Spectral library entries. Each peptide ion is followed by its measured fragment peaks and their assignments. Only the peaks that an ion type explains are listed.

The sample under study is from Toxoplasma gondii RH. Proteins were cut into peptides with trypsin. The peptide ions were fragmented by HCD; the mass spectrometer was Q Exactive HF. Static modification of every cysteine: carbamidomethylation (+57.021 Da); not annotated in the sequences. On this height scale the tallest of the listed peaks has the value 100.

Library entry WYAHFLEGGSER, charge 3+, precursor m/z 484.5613
#1 102.055(17) <immonium E>
#2 110.072(69) <immonium H>
#3 112.088(4) <immonium R-NH3>
#4 120.081(100) <immonium F>
#5 136.076(20) <immonium Y>
#6 158.093(6) <y1-NH3>
#7 159.092(84) <immonium W>
#8 175.119(42) <y1>
#9 181.109(8) <internal-AH-CO>
#10 209.104(27) <internal-AH>
#11 233.165(9) <internal-FL-CO>
#12 257.140(10) <internal-HF-CO>
#13 261.159(4) <internal-FL>
#14 285.134(12) <internal-HF>
#15 287.136(4) <y2-NH3>
#16 304.161(7) <y2>
#17 322.156(7) <a2>
#18 356.170(10) <internal-AHF>
#19 372.166(23) <internal-YAH>
#20 391.194(7) <y3>
#21 448.213(14) <y4>
#22 488.214(5) <y5-NH3>
#23 505.236(76) <y5>
#24 516.248(14) <y9^2>
#25 519.234(5) <internal-YAHF>
#26 558.245(5) <b4>
#27 616.270(17) <y6-H2O>
#28 634.279(62) <y6>
#29 705.317(4) <b5>
#30 747.363(49) <y7>
#31 894.432(49) <y8>
#32 1031.485(5) <y9>
Assignment confidence: very strong

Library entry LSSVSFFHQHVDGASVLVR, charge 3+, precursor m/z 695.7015
#1 159.113(35) <internal-SV-CO>
#2 173.129(87) <a2>
#3 175.119(66) <y1>
#4 183.113(23) <b2-H2O>
#5 187.108(23) <internal-SV>
#6 201.124(87) <b2>
#7 216.098(20) <internal-GAS>
#8 270.145(60) <b3-H2O>
#9 387.273(17) <y3>
#10 659.355(30) <y12^2>
#11 701.434(84) <y7>
#12 806.424(27) <y14^2>
#13 816.465(85) <y8>
#14 849.937(56) <y15^2>
#15 915.521(57) <y9>
#16 942.987(35) <y17^2>
#17 977.983(18) <y18-NH3^2>
#18 986.514(21) <y18^2>
#19 987.010(34) <y18^2 13C>
#20 1052.589(100) <y10>
#21 1163.606(20) <y11-NH3>
#22 1180.635(39) <y11>
Assignment confidence: very strong